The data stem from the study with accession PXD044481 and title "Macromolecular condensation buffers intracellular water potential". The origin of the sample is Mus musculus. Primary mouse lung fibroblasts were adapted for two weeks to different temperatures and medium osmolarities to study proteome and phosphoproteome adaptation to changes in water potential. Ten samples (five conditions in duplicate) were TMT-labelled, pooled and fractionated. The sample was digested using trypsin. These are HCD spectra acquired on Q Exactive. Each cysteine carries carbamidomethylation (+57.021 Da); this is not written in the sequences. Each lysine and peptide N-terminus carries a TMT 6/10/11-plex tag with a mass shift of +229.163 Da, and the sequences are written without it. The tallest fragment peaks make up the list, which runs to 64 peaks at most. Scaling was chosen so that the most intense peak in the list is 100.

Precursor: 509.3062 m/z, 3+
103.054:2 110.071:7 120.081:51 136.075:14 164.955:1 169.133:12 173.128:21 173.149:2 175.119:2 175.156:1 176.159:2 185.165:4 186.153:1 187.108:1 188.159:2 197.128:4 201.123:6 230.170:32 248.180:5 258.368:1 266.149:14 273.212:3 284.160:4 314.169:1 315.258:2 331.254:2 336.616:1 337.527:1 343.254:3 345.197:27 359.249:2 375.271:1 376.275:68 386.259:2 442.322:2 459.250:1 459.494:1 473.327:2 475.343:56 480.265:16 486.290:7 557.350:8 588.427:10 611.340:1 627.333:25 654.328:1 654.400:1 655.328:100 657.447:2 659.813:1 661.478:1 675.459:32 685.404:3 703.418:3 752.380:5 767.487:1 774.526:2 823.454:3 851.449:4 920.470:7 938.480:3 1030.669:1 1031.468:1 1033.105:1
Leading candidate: DYFPVSLVK
Match confidence: 99%
Close rivals: none in contention
Modified residues: only the fixed ones
Formula: C68[13C]8H118N12[15N]2O18
Monoisotopic mass: 1524.8958 Da
Error: +0.7 ppm
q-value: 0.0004
Organism: Mus musculus
Neutral mass: 1524.897 Da
Residues whose order the peaks leave open: Y2-F3
Fragment matches:
103.054 2 unassigned
110.071 7 unassigned
120.081 51 immonium F
136.075 14 immonium Y
164.955 1 unassigned
169.133 12 PV-CO internal
173.128 21 SL-CO internal
173.149 2 unassigned
175.119 2 unassigned
175.156 1 unassigned
176.159 2 unassigned
185.165 4 unassigned
186.153 1 unassigned
187.108 1 VS internal
188.159 2 unassigned
197.128 4 PV internal
201.123 6 SL internal
230.170 32 tag ion
248.180 5 unassigned
258.368 1 unassigned
266.149 14 PVS-H2O internal
273.212 3 unassigned
284.160 4 PVS internal
314.169 1 unassigned
315.258 2 unassigned
331.254 2 unassigned
336.616 1 unassigned
337.527 1 unassigned
343.254 3 unassigned
345.197 27 b1
359.249 2 y1-NH3
375.271 1 unassigned
376.275 68 y1
386.259 2 unassigned
442.322 2 unassigned
459.250 1 unassigned
459.494 1 unassigned
473.327 2 unassigned
475.343 56 y2
480.265 16 a2
486.290 7 unassigned
557.350 8 unassigned
588.427 10 y3
611.340 1 unassigned
627.333 25 a3
654.328 1 unassigned
654.400 1 unassigned
655.328 100 b3
657.447 2 y4-H2O
659.813 1 unassigned
661.478 1 unassigned
675.459 32 y4
685.404 3 unassigned
703.418 3 unassigned
752.380 5 b4
767.487 1 unassigned
774.526 2 y5
823.454 3 a5
851.449 4 b5
920.470 7 b6-H2O
938.480 3 b6
1030.669 1 unassigned
1031.468 1 unassigned
1033.105 1 unassigned